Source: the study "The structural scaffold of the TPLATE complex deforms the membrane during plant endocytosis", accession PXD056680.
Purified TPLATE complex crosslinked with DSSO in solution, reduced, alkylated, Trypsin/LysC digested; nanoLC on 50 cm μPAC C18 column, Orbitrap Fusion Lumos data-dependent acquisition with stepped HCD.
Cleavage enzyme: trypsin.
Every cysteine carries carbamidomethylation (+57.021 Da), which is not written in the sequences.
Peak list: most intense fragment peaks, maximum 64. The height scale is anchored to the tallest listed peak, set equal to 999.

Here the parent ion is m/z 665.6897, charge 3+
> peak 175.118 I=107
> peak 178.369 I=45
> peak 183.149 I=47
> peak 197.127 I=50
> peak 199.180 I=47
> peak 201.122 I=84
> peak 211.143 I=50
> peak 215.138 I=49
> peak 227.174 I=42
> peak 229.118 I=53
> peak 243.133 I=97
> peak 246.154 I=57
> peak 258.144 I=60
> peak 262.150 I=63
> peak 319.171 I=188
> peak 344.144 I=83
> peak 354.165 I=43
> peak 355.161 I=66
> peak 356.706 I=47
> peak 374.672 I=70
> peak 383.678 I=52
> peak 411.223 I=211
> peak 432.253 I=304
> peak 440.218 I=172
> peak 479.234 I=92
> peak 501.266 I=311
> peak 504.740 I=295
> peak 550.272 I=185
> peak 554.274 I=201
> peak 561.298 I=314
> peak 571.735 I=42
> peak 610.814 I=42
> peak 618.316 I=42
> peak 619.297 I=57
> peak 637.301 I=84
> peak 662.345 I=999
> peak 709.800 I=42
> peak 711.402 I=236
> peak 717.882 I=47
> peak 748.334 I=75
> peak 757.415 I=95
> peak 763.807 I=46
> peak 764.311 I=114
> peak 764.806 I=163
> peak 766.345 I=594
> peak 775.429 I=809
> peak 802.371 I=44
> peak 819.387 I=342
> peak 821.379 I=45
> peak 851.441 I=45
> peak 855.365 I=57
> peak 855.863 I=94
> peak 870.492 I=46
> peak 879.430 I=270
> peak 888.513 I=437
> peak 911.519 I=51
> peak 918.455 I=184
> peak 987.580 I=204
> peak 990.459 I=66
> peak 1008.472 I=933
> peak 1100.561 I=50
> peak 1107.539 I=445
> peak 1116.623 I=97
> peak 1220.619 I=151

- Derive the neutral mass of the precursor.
  First m/z − 1.00728, then × 3: 1994.047 Da.

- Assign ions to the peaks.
    175.118 y1 +R
  262.150 y2 +S
  319.171 y3 +G
  432.253 y4 +I
  561.298 y5 +E
  662.345 y6 +T
  775.429 y7 +L
  888.513 y8 +L
  987.580 y9 +V
  1116.623 y10 +E
  479.234 b4
  550.272 b5 +A
  637.301 b6 +S
  766.345 b7 +E
  383.678 b7++
  879.430 b8 +L
  440.218 b8++
  1008.472 b9 +E
  504.740 b9++
  1107.539 b10 +V
  554.274 b10++
  1220.619 b11 +L
  610.814 b11++
  717.882 b13++ +LT
  757.415 y7-H2O
  619.297 b6-H2O
  748.334 b7-H2O
  374.672 b7-H2O++
  990.459 b9-H2O
  197.127 internal LT-H2O
  199.180 internal LL-CO
  201.122 internal EV-CO
  215.138 internal LT
  227.174 internal LL
  229.118 internal EV
  243.133 internal EL
  258.144 internal IGS

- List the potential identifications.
  HNNLASELEVLLTEIGSR [99%]

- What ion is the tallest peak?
  What appears at m/z 662.345 is y6, namely the last 6 residues (TEIGSR), charge 1+.